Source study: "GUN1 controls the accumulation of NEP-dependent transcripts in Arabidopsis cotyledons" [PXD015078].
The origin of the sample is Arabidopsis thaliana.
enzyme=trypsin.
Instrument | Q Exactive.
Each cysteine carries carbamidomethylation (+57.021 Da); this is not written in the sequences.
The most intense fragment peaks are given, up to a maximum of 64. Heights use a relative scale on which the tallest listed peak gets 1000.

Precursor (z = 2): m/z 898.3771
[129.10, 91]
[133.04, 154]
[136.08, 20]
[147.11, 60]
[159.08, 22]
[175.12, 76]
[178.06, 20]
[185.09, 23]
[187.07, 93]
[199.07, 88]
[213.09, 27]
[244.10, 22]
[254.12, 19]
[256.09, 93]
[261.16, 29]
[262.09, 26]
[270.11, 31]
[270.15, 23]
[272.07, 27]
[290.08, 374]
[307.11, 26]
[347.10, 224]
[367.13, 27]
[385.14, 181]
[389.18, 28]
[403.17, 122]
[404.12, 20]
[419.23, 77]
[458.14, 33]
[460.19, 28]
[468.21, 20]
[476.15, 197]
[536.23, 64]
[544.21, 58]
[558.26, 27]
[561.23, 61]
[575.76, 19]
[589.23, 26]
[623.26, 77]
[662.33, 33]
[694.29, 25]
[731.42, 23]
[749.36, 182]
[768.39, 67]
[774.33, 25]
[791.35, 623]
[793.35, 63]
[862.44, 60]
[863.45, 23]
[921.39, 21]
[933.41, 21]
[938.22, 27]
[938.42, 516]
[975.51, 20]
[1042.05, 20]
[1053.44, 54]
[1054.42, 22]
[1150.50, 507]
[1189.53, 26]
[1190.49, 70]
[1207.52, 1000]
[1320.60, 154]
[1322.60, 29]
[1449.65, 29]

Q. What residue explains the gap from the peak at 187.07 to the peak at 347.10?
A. They sit 160.03 apart, and that matches cysteine (C) with carbamidomethylation (residue mass 160.03).

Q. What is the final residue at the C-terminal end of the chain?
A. R = arginine.

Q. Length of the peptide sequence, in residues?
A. Residues: 16.

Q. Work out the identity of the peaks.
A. 175.12 y1 +R, 536.23 y4 +SCN, 623.26 y5 +S, 694.29 y6 +A, 791.35 y7 +P, 938.42 y8 +F, 1053.44 y9 +D, 1150.50 y10 +P, 575.76 y10^2+, 1207.52 y11 +G, 1320.60 y12 +I, 1449.65 y13 +E, 187.07 b2 +GE, 347.10 b3 +C, 476.15 b4 +E, 589.23 b5 +I, 774.33 y7-17, 921.39 y8-17, 1190.49 y11-17, 458.14 b4-18, 159.08 a2, 185.09 internal PD-28, 213.09 internal PD, 262.09 internal EC-28, 270.11 internal GPD, 272.07 internal EC-18, 290.08 internal EC, 403.17 internal CEI, 460.19 internal CEIG, 133.04 imm C(cam)

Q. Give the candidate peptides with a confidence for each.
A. GECEIGPDFPASSCNR
Confidence: confident